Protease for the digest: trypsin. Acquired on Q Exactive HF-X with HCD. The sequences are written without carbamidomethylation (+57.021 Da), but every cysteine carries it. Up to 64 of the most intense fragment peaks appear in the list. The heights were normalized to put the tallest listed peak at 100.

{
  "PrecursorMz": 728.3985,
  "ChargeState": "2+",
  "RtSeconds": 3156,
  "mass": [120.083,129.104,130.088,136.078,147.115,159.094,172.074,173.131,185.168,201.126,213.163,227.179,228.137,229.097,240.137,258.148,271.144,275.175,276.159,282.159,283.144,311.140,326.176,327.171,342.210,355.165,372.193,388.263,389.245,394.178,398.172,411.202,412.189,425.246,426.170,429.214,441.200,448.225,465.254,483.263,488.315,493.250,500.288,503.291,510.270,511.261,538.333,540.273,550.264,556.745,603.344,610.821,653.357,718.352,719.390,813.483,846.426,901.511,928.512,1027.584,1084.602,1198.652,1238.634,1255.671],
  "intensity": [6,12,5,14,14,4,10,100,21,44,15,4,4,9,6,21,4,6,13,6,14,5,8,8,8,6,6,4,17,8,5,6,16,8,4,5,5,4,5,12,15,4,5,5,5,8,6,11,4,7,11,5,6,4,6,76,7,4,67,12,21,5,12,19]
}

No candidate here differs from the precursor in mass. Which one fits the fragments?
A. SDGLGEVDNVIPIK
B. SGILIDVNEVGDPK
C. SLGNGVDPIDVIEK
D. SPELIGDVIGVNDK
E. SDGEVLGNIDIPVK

C; SLGNGVDPIDVIEK. Tally of matched b and y ions: 1 for A, 4 for B, 15 for C, 1 for D and 1 for E.

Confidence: 99%
Peak identities:
- 129.104: y1-H2O
- 130.088: y1-NH3
- 147.115: y1
- 172.074: internal-GN
- 173.131: a2
- 185.168: internal-VI-CO
- 201.126: b2
- 213.163: internal-VI
- 229.097: internal-GNG
- 240.137: b3-H2O
- 258.148: b3
- 271.144: internal-NGV
- 276.159: y2
- 326.176: internal-DPI
- 342.210: internal-VIE
- 355.165: b4-NH3
- 372.193: b4
- 389.245: y3
- 411.202: b5-H2O
- 412.189: b5-NH3
- 425.246: internal-VDPI
- 429.214: b5
- 488.315: y4
- 510.270: b6-H2O
- 511.261: b6-NH3
- 538.333: internal-PIDVI
- 603.344: y5
- 719.390: prec-H2O^2
- 813.483: y7
- 928.512: y8
- 1027.584: y9
- 1084.602: y10
- 1198.652: y11
- 1238.634: y12-NH3
- 1255.671: y12